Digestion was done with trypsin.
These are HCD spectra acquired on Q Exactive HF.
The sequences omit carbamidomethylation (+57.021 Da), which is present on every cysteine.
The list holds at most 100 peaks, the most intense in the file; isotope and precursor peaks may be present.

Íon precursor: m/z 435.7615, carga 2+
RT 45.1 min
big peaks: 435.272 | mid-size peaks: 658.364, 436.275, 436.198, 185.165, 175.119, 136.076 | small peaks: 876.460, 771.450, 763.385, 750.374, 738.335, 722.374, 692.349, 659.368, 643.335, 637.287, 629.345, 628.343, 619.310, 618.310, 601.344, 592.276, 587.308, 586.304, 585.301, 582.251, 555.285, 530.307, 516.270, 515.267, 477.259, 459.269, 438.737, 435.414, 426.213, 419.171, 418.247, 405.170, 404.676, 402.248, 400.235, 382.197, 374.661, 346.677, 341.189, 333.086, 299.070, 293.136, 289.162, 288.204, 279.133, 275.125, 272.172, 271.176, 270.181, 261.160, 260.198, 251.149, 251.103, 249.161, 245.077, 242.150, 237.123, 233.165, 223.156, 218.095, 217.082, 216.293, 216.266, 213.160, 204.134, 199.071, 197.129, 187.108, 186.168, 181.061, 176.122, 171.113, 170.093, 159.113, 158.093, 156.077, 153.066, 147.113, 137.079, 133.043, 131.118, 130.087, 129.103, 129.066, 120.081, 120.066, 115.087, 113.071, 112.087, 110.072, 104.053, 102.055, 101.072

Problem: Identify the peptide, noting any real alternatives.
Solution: VLGAAGAVGR
Match probability: 99%
Alternative assignments: none close

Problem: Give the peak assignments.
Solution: 175.119 -> y1; 402.248 -> y4; 459.269 -> y5; 530.307 -> y6; 601.344 -> y7; 658.364 -> y8; 771.450 -> y9; 213.160 -> b2; 270.181 -> b3; 158.093 -> y1-NH3; 185.165 -> a2; 242.150 -> internal-LGA; 112.087 -> immonium R-NH3; 176.122 -> y1 iso1; 186.168 -> a2 iso1; 659.368 -> y8 iso1